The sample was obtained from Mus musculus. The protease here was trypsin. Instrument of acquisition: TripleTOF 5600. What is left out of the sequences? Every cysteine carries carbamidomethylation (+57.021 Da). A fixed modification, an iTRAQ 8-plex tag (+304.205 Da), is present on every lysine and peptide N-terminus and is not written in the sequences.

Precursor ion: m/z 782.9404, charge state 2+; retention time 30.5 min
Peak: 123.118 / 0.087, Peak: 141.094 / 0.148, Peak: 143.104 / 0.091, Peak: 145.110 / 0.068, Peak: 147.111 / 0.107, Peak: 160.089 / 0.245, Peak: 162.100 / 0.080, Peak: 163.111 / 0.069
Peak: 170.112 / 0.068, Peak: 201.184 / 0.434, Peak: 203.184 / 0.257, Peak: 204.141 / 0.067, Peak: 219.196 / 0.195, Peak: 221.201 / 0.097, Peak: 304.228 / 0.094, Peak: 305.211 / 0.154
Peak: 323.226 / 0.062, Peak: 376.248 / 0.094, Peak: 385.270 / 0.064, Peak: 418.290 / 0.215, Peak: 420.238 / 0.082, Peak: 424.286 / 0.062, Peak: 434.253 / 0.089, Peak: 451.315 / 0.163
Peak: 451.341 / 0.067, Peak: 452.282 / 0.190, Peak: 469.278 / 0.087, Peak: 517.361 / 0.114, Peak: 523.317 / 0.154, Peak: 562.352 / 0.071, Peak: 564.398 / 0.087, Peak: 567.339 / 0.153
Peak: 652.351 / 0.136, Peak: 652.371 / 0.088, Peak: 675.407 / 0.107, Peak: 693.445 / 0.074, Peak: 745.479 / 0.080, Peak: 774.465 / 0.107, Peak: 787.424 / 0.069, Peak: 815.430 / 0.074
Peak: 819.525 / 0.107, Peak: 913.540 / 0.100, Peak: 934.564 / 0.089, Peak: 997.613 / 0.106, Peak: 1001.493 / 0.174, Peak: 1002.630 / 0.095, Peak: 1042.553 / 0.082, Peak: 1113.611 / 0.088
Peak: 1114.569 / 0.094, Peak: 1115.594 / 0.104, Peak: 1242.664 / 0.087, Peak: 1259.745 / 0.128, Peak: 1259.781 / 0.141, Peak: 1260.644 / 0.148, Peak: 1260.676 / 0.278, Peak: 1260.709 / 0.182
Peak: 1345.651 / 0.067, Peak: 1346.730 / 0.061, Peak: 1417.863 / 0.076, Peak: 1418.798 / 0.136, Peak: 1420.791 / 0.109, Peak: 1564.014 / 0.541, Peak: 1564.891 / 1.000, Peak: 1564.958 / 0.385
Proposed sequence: FAEYGEIK - 99%
Mods: only the fixed ones | Calculated monoisotopic mass: 1563.8758 Da | Mass error: -6.1 ppm | Matched intensity: 30% | Bond coverage: 7 of 7 | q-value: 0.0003 | Residues whose order the peaks leave open: none
Marked peaks:
m/z 305.211: whole tag
m/z 424.286: a1
m/z 451.315: y1
m/z 452.282: b1
m/z 523.317: b2
m/z 564.398: y2
m/z 652.351: b3
m/z 693.445: y3
m/z 787.424: a4
m/z 815.430: b4
m/z 913.540: y5
m/z 1001.493: b6
m/z 1042.553: y6
m/z 1113.611: y7
m/z 1114.569: b7
m/z 1564.891: precursor